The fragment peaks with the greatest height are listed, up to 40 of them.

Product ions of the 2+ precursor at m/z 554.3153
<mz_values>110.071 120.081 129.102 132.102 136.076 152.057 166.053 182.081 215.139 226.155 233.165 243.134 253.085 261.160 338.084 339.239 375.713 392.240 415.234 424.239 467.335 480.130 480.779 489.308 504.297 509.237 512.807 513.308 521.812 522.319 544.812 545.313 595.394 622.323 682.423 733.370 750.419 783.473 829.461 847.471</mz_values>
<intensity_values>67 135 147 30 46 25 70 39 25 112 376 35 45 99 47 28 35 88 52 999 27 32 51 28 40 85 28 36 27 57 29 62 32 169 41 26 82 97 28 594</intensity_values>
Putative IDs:
  FLPKIKQSM[+15.9949] [very strong]
Molecular formula: C51H86N12O13S; Precursor error: +0.2 ppm; Explained intensity: 83%; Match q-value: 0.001; Protein match: Rho guanine nucleotide exchange factor 12 (ARHGEF12, Q9NZN5); Residues: 574-582; Order not shown by the fragments: K6-Q7
Fragment assignments: 166.053 is y1; 253.085 is y2; 509.237 is y4; 622.323 is y5; 750.419 is y6; 375.713 is y6++; 847.471 is y7; 424.239 is y7++; 480.779 is y8++; 261.160 is b2; 783.473 is y7-CH4SO; 829.461 is y7-H2O; 392.240 is y7-CH4SO++; 415.234 is y7-H2O++; 233.165 is a2; 522.319 is precursor-CH4SO++; 545.313 is precursor-H2O++; 226.155 is internal PK; 339.239 is internal LPK; 467.335 is internal PKIK; 595.394 is internal PKIKQ; 682.423 is internal PKIKQS; 120.081 is imm(F)

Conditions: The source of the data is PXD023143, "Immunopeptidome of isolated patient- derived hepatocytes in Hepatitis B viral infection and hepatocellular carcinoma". Taxonomy: Homo sapiens. The peptides were measured without protease digestion. Mass spectrometer: Orbitrap Fusion Lumos. Fragmentation method: HCD.